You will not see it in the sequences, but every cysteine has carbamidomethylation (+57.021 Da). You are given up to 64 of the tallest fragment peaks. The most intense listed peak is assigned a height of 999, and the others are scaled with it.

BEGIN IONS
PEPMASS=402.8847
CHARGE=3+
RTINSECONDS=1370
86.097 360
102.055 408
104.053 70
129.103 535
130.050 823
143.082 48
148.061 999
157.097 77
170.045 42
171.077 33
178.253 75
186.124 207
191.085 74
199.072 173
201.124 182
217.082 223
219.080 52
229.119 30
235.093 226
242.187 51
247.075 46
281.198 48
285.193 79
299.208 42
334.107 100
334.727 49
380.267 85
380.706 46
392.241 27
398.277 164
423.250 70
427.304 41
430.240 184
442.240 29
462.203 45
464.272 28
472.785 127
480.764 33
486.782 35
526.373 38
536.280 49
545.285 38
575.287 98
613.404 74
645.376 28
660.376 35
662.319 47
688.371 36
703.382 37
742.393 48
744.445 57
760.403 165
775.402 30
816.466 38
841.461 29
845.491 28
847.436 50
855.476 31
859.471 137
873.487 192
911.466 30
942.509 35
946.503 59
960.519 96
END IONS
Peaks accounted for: 148.061 = y1; 235.093 = y2; 157.097 = b2; 285.193 = b3; 398.277 = b4; 526.373 = b5; 613.404 = b6; 744.445 = b7; 859.471 = b8; 430.240 = b8 2+; 486.782 = b9 2+; 130.050 = y1-H2O; 217.082 = y2-H2O; 545.285 = y10-H2O 2+; 380.267 = b4-H2O; 841.461 = b8-H2O; 129.103 = a2; 186.124 = internal GK; 191.085 = internal SM-CO; 201.124 = internal LS; 219.080 = internal SM; 229.119 = internal DL; 242.187 = internal KL; 247.075 = internal MD; 299.208 = internal GKL; 334.107 = internal SMD; 427.304 = internal GKLK; 462.203 = internal KSMD; 86.097 = Imm-L/I; 102.055 = Imm-E; 104.053 = Imm-M
ID: VGKLKSMDLSE
Estimated confidence: confident
Modified residues: none
Matched intensity: 74%
Bonds covered: 9 of 10
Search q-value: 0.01
Protein match: RNA cytidine acetyltransferase (NAT10, Q9H0A0)
Protein positions: 952-962
Species: Homo sapiens

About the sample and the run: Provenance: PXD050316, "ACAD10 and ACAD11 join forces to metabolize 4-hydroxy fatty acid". Sample source (organism): Homo sapiens. Recorded for this sample: material: cell lysate affinity pull-down; extract: anti-HA pull-down. enzyme=Glu-C. Acquisition: HCD on Orbitrap Fusion Lumos.